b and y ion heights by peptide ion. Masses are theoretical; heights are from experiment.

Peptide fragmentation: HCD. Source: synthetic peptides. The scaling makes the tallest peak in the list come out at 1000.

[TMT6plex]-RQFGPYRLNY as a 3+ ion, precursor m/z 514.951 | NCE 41
182.081; 261 "y1"
193.639; 333 "b1++"
257.669; 159 "b2++"
296.124; 87 "y2"
331.203; 72 "b3++"
359.714; 1000 "b4++"
386.271; 507 "b1"
408.240; 420 "b5++"
489.772; 565 "b6++"
565.309; 246 "y4"
567.822; 58 "b7++"
624.364; 72 "b8++"
718.420; 116 "b4"
728.373; 348 "y5"
825.425; 710 "y6"
882.447; 638 "y7"
978.536; 174 "b6"
1029.515; 246 "y8"
1157.574; 203 "y9"

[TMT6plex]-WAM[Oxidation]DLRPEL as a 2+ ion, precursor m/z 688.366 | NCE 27
358.197; 87 "y3"
416.250; 43 "b1"
509.771; 217 "b6++"
622.818; 87 "b8++"
627.382; 1000 "y5"
749.349; 565 "b4"

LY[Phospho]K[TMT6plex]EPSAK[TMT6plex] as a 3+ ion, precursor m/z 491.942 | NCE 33
316.202; 670 "y4++"
357.121; 330 "b2"
357.693; 700 "b3++"
376.276; 420 "y1"
422.214; 730 "b4++"
447.313; 480 "y2"
470.741; 90 "b5++"
514.257; 60 "b6++"
534.345; 520 "y3"
559.353; 330 "y6++"
631.398; 1000 "y4"
680.868; 150 "y7++"
714.379; 120 "b3"
760.440; 30 "y5"
843.422; 360 "b4"

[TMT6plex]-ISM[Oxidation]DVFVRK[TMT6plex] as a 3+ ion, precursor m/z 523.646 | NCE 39
316.226; 21 "y3++"
343.254; 106 "b1"
376.276; 149 "y1"
389.760; 21 "y4++"
430.286; 43 "b2"
439.295; 1000 "y5++"
496.808; 43 "y6++"
692.349; 85 "b4"

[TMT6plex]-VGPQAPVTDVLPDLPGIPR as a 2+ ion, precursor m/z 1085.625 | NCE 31
175.119; 30 "y1"
272.172; 90 "y2"
329.239; 240 "b1"
386.260; 120 "b2"
442.277; 10 "y4"
539.330; 180 "y5"
611.371; 170 "b4"
652.414; 1000 "y6"
682.409; 450 "b5"
779.461; 20 "b6"
780.443; 20 "y15++"
864.494; 220 "y8"
878.530; 70 "b7"
921.510; 40 "y18++"
977.578; 70 "y9"
979.577; 50 "b8"
1076.646; 300 "y10"
1094.604; 280 "b9"
1191.673; 60 "y11"
1193.673; 110 "b10"
1292.721; 60 "y12"
1306.757; 220 "b11"
1391.789; 20 "y13"
1488.842; 400 "y14"
1518.837; 400 "b13"
1559.879; 90 "y15"
1631.921; 70 "b14"
1784.990; 40 "y17"
1785.995; 50 "b16"
1842.012; 90 "y18"
1899.079; 20 "b17"

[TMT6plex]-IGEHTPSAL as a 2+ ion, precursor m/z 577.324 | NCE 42
132.102; 60 "y1"
203.139; 80 "y2"
290.171; 60 "y3"
333.692; 430 "b4++"
343.254; 130 "b1"
384.216; 240 "b5++"
387.224; 160 "y4"
400.276; 130 "b2"
432.742; 40 "b6++"
476.258; 20 "b7++"
488.271; 10 "y5"
511.777; 20 "b8++"
529.318; 1000 "b3"
666.377; 370 "b4"
767.425; 90 "b5"